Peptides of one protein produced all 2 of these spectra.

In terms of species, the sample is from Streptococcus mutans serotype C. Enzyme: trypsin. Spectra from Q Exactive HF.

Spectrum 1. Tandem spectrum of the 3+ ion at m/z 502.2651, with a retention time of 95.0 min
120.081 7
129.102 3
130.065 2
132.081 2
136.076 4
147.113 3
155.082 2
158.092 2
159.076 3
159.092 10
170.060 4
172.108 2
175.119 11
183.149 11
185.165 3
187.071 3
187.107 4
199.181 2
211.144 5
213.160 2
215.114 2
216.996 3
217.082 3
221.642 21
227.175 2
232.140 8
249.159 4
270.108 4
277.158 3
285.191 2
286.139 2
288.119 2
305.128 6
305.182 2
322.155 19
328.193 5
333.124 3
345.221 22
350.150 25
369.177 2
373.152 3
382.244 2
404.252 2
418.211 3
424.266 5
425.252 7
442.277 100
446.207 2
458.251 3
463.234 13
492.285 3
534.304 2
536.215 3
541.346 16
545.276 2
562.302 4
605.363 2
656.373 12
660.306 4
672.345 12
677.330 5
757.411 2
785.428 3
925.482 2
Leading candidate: WYIVDATDVPLGR
Certainty: 99%
Fragment matches: 136.076 is imm Y | 158.092 is y1-17 | 159.076 is internal DA-28 | 159.092 is imm W | 175.119 is y1 | 183.149 is internal PL-28 | 185.165 is internal IV-28 | 187.071 is internal DA | 211.144 is internal PL | 213.160 is internal IV | 215.114 is y2-17 | 217.082 is internal TD | 221.642 is y4^2 | 232.140 is y2 | 270.108 is internal DAT-18 | 286.139 is internal VDA | 288.119 is internal DAT | 322.155 is a2 | 345.221 is y3 | 350.150 is b2 | 424.266 is y4-18 | 425.252 is y4-17 | 442.277 is y4 | 463.234 is b3 | 534.304 is a4 | 541.346 is y5 | 562.302 is b4 | 656.373 is y6 | 677.330 is b5 | 925.482 is y9-18
Looks chimeric with: RFPGVDILLFPTK (3+), giving 147.113 is y1 | 458.251 is b4 | 492.285 is y4 | 605.363 is y5 | 672.345 is b6 | 785.428 is b7

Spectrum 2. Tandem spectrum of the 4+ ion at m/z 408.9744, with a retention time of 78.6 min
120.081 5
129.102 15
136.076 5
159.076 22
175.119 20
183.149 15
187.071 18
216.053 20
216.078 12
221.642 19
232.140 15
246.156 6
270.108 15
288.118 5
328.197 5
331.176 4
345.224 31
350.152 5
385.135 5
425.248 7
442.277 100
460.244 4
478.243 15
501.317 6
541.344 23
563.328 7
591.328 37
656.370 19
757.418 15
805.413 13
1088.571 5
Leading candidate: KWYIVDATDVPLGR
Certainty: 99%
Fragment matches: 136.076 is imm Y | 159.076 is internal DA-28 | 175.119 is y1 | 187.071 is internal DA | 221.642 is y4^2 | 232.140 is y2 | 270.108 is internal DAT-18 | 288.118 is internal DAT | 328.197 is y3-17 | 345.224 is y3 | 350.152 is internal WY | 425.248 is y4-17 | 442.277 is y4 | 478.243 is b3 | 541.344 is y5 | 591.328 is b4 | 656.370 is y6 | 757.418 is y7

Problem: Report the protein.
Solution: Large ribosomal subunit protein uL13 (rplM, A0AAX1K2P0).

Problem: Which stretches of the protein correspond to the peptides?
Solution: KWYIVDATDVPLGR (16-29), WYIVDATDVPLGR (17-29).

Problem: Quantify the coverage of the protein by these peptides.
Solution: Of the 148 residues in the protein, the peptides cover 14, or 9%.